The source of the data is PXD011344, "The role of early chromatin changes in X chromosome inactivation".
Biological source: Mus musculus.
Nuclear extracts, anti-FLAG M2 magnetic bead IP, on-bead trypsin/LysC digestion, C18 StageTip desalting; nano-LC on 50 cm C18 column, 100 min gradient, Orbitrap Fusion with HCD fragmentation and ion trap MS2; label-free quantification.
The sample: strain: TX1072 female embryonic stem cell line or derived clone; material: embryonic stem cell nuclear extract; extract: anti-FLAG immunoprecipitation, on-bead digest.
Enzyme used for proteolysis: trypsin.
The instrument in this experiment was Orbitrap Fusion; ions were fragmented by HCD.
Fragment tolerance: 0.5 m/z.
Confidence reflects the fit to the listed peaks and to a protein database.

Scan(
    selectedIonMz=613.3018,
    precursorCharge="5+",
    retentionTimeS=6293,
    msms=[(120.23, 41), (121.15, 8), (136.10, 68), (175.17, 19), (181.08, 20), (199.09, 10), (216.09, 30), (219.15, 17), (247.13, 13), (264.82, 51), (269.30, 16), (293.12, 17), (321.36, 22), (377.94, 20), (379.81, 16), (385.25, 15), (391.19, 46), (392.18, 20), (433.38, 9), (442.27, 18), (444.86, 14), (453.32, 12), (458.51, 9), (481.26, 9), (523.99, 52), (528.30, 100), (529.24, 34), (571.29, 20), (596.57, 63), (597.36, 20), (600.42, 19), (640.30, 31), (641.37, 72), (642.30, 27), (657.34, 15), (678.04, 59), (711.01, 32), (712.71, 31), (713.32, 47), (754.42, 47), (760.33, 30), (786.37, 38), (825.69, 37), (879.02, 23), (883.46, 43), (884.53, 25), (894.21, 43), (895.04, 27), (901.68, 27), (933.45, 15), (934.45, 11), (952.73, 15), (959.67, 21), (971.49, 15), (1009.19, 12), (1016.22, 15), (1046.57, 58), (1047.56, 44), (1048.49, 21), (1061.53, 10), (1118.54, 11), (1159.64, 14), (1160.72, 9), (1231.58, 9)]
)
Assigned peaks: 175.17 -> y1, 391.19 -> y3, 528.30 -> y4, 264.82 -> y4²⁺, 641.37 -> y5, 321.36 -> y5²⁺, 754.42 -> y6, 377.94 -> y6²⁺, 883.46 -> y7, 442.27 -> y7²⁺, 1046.57 -> y8, 523.99 -> y8²⁺, 1159.64 -> y9, 825.69 -> y13²⁺, 894.21 -> y14²⁺, 596.57 -> y14³⁺, 959.67 -> y15²⁺, 1016.22 -> y16²⁺, 678.04 -> y16³⁺, 711.01 -> y17³⁺, 216.09 -> b2, 600.42 -> b5, 657.34 -> b6, 786.37 -> b7, 933.45 -> b8, 879.02 -> b15²⁺, 952.73 -> b16²⁺, 1009.19 -> b17²⁺, 199.09 -> b2-NH3, 640.30 -> y15³⁺ or b6-NH3, 120.23 -> imm. F, 136.10 -> imm. Y, 529.24 -> y4+i, 642.30 -> y5+i, 884.53 -> y7+i, 934.45 -> b8+i, 1047.56 -> y8+i, 1160.72 -> y9+i
Top hit: SQNRNGEFVLMHVDEFIYELLHSER
Match probability: 0.99
Mods: none | Calculated monoisotopic mass: 3061.4716 Da | Precursor mass error: +0.3 ppm | Bonds covered: 18 of 24 | Source protein: Pre-mRNA-splicing factor 38A (Prpf38a, Q4FK66) | Organism: Mus musculus